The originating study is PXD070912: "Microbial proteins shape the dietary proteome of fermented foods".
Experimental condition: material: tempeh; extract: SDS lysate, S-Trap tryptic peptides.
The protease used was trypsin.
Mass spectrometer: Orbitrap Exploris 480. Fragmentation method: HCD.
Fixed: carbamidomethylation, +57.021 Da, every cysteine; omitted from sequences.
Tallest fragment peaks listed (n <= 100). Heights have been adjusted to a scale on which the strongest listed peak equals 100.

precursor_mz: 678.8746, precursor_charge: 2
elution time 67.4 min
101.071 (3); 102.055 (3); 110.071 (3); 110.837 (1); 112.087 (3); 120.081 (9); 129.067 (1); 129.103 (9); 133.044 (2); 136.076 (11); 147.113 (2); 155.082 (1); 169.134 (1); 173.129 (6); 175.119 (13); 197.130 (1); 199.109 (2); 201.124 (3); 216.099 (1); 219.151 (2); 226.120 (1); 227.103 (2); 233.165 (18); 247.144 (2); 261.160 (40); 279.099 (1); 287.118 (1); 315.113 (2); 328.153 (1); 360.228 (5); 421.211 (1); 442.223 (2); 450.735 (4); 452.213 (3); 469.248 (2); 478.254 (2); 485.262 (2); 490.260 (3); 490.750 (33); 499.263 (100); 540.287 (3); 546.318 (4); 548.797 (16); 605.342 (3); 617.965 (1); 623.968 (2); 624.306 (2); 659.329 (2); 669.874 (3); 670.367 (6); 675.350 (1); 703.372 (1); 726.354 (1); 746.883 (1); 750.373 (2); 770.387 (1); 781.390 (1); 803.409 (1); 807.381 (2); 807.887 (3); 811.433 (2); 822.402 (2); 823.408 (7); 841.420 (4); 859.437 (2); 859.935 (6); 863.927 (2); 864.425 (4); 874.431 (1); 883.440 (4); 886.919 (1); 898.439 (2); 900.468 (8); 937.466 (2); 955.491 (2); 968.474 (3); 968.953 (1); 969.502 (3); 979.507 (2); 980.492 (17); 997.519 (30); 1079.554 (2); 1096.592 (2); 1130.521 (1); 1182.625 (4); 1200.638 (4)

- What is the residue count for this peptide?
  The peptide has 11 residues.

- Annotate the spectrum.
  175.119: y1 +R, 546.318: y4 +SQR, 675.350: y5 +E, 803.409: y6 +Q, 900.468: y7 +P, 450.735: y7++, 997.519: y8 +P, 499.263: y8++, 1096.592: y9 +V, 548.797: y9++, 605.342: y10++ +L, 261.160: b2 +FL, 360.228: b3 +V, 811.433: b7, 1182.625: b10 +SQR, 883.440: y7-NH3, 442.223: y7-NH3++, 979.507: y8-H2O, 980.492: y8-NH3, 490.260: y8-H2O++, 490.750: y8-NH3++, 1079.554: y9-NH3, 540.287: y9-NH3++, 233.165: a2, 669.874: parent-H2O++, 670.367: parent-NH3++, 169.134: internal VP-CO, 197.130: internal VP, 216.099: internal SQ, 226.120: internal PQ, 452.213: internal PPQE, 726.354: internal PQESQR, 101.071: Q immonium, 102.055: E immonium, 112.087: R-NH3 immonium, 120.081: F immonium

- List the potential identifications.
  - FLVPPQESQRR	99%

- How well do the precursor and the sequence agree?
  The expected m/z is 678.8728, making the error +2.7 ppm.

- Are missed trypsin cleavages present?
  Yes: after R10 (1 in all).

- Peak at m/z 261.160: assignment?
  For m/z 261.160, the assignment is b2: the first 2 residues (FL), charge 1+.